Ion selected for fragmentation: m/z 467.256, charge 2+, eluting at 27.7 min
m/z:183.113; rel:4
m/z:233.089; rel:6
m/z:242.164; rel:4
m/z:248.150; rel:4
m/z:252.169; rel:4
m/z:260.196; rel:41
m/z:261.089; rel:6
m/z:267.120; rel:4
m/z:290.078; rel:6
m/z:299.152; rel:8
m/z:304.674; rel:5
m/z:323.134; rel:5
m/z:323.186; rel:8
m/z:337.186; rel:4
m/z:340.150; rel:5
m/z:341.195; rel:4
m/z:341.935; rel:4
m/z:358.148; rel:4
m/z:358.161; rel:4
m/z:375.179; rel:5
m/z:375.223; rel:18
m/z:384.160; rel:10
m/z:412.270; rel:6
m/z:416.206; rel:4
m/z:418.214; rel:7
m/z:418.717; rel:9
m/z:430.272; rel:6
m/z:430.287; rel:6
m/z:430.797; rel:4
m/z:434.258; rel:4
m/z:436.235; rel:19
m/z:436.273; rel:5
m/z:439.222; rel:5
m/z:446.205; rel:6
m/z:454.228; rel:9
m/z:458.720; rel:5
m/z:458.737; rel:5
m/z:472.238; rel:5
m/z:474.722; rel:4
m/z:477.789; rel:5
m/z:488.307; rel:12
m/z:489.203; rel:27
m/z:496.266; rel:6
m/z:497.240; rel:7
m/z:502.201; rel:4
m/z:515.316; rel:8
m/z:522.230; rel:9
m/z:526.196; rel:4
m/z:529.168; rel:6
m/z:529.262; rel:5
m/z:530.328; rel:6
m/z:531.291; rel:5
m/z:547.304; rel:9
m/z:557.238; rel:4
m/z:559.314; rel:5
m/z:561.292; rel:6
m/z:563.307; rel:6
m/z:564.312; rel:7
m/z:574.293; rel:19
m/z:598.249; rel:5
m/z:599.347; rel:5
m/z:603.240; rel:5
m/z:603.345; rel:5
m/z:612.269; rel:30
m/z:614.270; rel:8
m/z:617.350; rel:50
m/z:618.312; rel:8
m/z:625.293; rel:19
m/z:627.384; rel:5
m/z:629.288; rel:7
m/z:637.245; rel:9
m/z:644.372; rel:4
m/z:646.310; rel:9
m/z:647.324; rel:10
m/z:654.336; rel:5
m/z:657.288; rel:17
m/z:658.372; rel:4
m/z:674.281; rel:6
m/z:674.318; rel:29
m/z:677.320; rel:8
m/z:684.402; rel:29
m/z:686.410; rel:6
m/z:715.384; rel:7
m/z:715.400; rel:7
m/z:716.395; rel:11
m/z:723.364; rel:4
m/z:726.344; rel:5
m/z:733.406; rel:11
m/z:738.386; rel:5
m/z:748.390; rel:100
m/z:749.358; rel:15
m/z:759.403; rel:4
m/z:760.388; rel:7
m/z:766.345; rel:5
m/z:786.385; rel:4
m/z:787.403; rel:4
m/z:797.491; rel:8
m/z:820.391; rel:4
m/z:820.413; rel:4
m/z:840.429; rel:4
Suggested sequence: [Carbamidomethyl]-KMEIDLK (0.85); alternatively anything else (0.15)
Mods: carbamidomethylation on the N-terminus | Formula: C40H72N10O13S | Calculated mass: 932.5001 Da | Intensity explained: 36% | Backbone bonds with an ion: 6 of 6 | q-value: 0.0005 | Source protein: Myosin-10 (MYH10, P35580) | Location: 1621-1627 | Organism: Homo sapiens | Order taken from the database: none
Interpreted peaks:
y2 +LK 260.196
y3 +D 375.223
y4 +I 488.307
y5 +E 617.350
y6 +M 748.390
b3 +[Carbamidomethyl]-KME 446.205
b5 +ID 674.318
b6 +L 787.403
b2-H2O 299.152
b5-NH3 657.288
a3 418.214
a6 759.403
internal EID-H2O 340.150
internal EID 358.161
internal MEID 489.203

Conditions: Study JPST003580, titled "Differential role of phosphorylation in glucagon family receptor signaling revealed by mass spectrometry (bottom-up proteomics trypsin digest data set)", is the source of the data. Organism: Homo sapiens. Sample details: strain: FreeStyle 293-F; material: cells; treatment: glucagon (1-29); dose: 1 µM; time: 10 min. Proteolysis: trypsin.